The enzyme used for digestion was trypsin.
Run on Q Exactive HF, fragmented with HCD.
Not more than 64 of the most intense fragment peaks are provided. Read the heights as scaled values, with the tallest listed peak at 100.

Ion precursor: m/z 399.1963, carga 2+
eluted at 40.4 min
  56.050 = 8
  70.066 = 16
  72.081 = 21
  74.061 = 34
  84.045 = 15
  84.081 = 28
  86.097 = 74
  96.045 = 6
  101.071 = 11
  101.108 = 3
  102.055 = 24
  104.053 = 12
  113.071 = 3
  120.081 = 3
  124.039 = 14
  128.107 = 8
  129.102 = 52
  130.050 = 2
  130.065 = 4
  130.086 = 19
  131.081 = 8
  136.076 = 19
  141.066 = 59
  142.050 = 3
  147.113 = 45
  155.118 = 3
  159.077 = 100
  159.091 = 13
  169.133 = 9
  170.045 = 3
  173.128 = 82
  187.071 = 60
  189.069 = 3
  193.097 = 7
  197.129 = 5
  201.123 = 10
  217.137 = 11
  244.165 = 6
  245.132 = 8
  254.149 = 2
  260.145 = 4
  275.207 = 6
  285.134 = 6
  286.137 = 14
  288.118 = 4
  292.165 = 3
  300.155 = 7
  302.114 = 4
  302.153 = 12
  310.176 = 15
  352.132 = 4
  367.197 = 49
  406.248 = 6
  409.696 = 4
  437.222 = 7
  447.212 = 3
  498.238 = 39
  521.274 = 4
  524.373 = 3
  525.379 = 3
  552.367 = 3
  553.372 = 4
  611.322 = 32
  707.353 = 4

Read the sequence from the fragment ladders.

The uncharged mass of the precursor at m/z 399.1963 (2+) is 796.378 Da.

From the C-terminus, the y series, with water plus one proton (19.018) as its origin:
y1 147.113: +128.095 = K
y2 310.176: +163.063 = Y
y3 367.197: +57.021 = G
y4 498.238: +131.041 = M
y5 611.322: +113.084 = L/I
Last y ion to whole peptide (MH+): 186.06 = a gap consistent with W, or A + D, or E + G

The b series goes from the N-terminus, and its starting value is a proton (1.007):
b 187.071: +186.064 = a gap consistent with W, or A + D, or E + G
b 300.155: +113.084 = L/I

Result: <gap 186.064>LMGYK, incomplete where a mass is shown. Leu and Ile weigh the same, so both are written L.

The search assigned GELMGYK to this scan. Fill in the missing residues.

- GE: calculated 186.064, observed 186.064
The peptide's calculated mass is 796.379 Da.

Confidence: firm
Peak identities: {"84.045": "immonium E-18", "84.081": "immonium K-17", "86.097": "immonium L/I", "101.108": "immonium K", "102.055": "immonium E", "104.053": "immonium M", "129.102": "y1-18", "130.086": "y1-17", "136.076": "immonium Y", "147.113": "y1", "159.077": "a2", "187.071": "b2", "189.069": "internal MG", "217.137": "internal LM-28", "245.132": "internal LM", "292.165": "y2-18", "300.155": "b3", "302.153": "internal LMG", "310.176": "y2", "352.132": "internal MGY", "367.197": "y3", "498.238": "y4", "611.322": "y5"}